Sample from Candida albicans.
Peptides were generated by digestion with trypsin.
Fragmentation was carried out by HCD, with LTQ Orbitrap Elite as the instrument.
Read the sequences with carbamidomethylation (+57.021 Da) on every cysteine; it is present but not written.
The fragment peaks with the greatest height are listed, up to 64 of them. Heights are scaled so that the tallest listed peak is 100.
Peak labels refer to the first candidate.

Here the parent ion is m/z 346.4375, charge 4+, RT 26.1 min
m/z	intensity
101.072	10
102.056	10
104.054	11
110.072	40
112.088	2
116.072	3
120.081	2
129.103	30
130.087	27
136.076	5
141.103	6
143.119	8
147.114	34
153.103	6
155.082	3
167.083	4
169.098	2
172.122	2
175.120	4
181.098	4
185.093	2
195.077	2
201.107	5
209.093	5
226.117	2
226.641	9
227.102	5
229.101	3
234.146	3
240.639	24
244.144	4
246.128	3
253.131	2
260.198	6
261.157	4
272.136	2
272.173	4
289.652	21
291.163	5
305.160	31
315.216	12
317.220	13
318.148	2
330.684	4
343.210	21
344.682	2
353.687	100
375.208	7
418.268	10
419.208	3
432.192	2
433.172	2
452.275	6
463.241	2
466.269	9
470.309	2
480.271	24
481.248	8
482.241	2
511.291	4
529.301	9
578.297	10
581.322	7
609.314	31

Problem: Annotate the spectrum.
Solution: 353.687: b6^2 | 110.072: Imm-H | 147.114: y1 | 305.160: b5^2 | 609.314: b5 | 129.103: y1-18 | 130.087: y1-17 | 240.639: b4^2 | 480.271: b4 | 343.210: b3 | 317.220: y3 | 315.216: a3 | 104.054: Imm-M | 101.072: Imm-Q | 418.268: y4 | 102.056: Imm-E | 529.301: y5-17 | 581.322: a5 | 452.275: a4 | 260.198: y2 | 201.107: int(PM-28) | 227.102: int(EP) | 209.093: int(EP-18) | 244.144: b2 | 419.208: b7^2 | 229.101: int(PM) | 463.241: b4-17 | 344.682: b6-18^2 | 112.088: Imm-R-17

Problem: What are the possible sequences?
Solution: {"RSVHEPMQTGLK": "firm"}

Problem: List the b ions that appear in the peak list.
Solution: b2, b3, b4, b5, b6 and b7.

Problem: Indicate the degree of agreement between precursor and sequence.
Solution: The m/z calculates to 346.4357, so the error is +5.3 ppm.

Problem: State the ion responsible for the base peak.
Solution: mz=353.687; ion=b6^2; description=the first 6 residues (RSVHEP), charge 2+

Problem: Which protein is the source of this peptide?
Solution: ATP synthase subunit alpha (ATP1, A0A1D8PDC4), residues 178 to 189.